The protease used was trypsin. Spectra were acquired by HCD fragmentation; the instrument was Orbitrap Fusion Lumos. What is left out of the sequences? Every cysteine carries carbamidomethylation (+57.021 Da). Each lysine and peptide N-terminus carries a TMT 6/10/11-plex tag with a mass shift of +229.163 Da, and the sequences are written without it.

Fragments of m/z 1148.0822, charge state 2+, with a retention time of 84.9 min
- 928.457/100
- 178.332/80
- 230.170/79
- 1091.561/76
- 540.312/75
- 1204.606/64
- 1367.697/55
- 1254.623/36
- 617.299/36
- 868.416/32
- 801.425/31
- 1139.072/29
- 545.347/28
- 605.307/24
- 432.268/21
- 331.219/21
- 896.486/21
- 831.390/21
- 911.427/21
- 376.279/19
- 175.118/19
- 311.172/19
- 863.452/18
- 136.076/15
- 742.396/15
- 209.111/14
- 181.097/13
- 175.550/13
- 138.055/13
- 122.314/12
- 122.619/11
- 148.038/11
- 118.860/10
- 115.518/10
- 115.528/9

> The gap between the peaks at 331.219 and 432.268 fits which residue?
A residue mass of 101.048, that of threonine (T), matches the observed gap of 101.049.

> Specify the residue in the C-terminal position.
Arginine, R.

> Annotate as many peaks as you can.
175.118 y1, 605.307 y5, 831.390 y7, 928.457 y8, 1204.606 y10, 331.219 b1, 432.268 b2, 545.347 b3, 863.452 b6, 1091.561 b8, 1254.623 b9, 1367.697 b10, 911.427 y8-17, 1139.072 prec-18^2, 136.076 Imm-Y, 230.170 intact tag

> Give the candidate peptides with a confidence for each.
TTLCGTLDYLPPEMIEGR
Confidence in the match: 99%
Competing matches: none close